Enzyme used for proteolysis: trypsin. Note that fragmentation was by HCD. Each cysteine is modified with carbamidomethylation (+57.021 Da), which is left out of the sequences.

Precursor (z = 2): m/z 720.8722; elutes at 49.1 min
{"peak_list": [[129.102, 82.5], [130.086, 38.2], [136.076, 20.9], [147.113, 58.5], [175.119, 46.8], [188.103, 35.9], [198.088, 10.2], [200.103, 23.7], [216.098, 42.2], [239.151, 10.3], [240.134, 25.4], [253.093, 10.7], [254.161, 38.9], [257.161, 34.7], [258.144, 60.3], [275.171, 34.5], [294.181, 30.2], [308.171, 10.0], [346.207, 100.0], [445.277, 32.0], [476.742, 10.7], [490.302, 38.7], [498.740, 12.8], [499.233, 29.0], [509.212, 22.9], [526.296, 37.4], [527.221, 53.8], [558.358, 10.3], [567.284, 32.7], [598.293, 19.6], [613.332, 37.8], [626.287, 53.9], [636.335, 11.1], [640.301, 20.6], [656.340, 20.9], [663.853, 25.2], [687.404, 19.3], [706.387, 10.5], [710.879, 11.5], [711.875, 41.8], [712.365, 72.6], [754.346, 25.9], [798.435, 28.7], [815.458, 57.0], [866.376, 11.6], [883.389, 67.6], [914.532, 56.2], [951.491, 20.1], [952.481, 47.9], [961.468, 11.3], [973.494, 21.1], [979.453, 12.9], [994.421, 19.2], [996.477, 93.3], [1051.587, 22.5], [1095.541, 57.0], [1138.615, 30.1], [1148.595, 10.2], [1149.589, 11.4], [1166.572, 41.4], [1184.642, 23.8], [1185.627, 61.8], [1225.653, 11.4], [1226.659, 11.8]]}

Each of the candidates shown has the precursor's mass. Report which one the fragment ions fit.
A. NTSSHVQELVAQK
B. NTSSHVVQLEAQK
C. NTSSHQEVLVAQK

A - NTSSHVQELVAQK. b and y ions that find a matching peak: 23 for A, 16 for B and 19 for C.

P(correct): 99%
What each peak is: 129.102 -> y1-H2O, 130.086 -> y1-NH3, 147.113 -> y1, 188.103 -> a2, 198.088 -> b2-H2O, 200.103 -> internal AQ, 216.098 -> b2, 257.161 -> y2-H2O, 258.144 -> y2-NH3, 275.171 -> y2, 346.207 -> y3, 445.277 -> y4, 498.740 -> b9^2+, 509.212 -> b5-H2O, 526.296 -> y9^2+, 527.221 -> b5, 558.358 -> y5, 598.293 -> a6, 613.332 -> y11^2+, 626.287 -> b6, 663.853 -> y12^2+, 687.404 -> y6, 711.875 -> precursor-H2O^2+, 712.365 -> precursor-NH3^2+, 754.346 -> b7, 798.435 -> y7-NH3, 815.458 -> y7, 883.389 -> b8, 914.532 -> y8, 979.453 -> b9-NH3, 996.477 -> b9, 1051.587 -> y9, 1095.541 -> b10, 1138.615 -> y10, 1166.572 -> b11, 1225.653 -> y11, 1226.659 -> y11 isotope